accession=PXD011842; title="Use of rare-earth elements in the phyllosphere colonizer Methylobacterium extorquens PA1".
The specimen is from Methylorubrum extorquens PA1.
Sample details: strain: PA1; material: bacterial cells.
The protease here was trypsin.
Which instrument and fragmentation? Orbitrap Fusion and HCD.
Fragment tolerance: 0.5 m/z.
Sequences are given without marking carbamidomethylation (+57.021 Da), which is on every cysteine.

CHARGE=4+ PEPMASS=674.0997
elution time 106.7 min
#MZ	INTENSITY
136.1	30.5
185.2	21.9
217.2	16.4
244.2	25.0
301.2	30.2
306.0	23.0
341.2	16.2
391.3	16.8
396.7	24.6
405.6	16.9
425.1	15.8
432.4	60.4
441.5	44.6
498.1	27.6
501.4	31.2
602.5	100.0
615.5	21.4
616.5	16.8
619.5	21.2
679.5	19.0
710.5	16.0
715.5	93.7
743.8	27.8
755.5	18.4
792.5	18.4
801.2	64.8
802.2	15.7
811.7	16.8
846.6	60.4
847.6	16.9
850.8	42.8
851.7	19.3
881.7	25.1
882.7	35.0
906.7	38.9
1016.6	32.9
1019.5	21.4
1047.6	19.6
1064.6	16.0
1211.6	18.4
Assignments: imm. Y = 136.1, b3 = 244.2, b6++ = 306.0, b9++ = 441.5, b10++ = 498.1, y6 = 619.5, y12++ = 679.5, y13++ = 743.8, y14++ = 801.2, y15++ = 850.8, b9 = 881.7, y10 = 1047.6, b20-H2O++ = 1064.6
Best candidate: N(deam)GARLPVTALVDQFYAEVEAMGGKR
P(correct): 80%
Alternative assignments: none of these, probability 20%
Measured neutral mass: 2692.370 Da